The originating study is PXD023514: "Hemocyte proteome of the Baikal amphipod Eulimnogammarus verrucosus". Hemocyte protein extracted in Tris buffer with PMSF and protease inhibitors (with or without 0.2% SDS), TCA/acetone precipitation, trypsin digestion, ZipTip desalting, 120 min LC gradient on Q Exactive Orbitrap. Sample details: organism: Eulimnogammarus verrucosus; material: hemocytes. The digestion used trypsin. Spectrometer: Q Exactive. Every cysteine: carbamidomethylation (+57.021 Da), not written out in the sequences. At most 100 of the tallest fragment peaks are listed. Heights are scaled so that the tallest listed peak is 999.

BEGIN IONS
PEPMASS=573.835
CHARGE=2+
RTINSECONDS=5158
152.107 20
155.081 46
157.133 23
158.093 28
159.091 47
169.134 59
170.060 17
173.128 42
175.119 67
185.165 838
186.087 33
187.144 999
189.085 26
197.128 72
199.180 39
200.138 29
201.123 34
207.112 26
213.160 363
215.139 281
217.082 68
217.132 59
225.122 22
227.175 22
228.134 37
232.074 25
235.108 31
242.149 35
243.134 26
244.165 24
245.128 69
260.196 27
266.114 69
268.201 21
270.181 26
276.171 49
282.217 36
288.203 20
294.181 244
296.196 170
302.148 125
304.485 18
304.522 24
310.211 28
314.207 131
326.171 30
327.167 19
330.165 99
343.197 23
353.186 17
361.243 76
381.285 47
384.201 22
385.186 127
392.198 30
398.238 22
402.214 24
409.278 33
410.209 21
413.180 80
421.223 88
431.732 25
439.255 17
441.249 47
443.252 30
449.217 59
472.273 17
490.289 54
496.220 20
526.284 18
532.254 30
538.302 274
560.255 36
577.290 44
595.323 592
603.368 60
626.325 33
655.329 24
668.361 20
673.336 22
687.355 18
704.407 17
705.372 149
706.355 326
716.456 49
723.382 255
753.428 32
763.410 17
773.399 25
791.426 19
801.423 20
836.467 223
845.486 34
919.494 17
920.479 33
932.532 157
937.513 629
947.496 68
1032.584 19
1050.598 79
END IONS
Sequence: TLSELIETIK [99%]
Monoisotopic mass: 1145.6544 Da
Explained intensity: 22%
Backbone bonds with an ion: 7 of 9
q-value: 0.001
Stretches of unproven order: T1-L2, I9-K10
Interpreted peaks: a2 187.144; b2-H2O 197.128; b2 215.139; y2 260.196; internal LSE 330.165; y3 361.243; internal LSEL 443.252; y4-H2O 472.273; y4 490.289; b5-H2O 526.284; y5 603.368; y6 716.456; y7 845.486; y8 932.532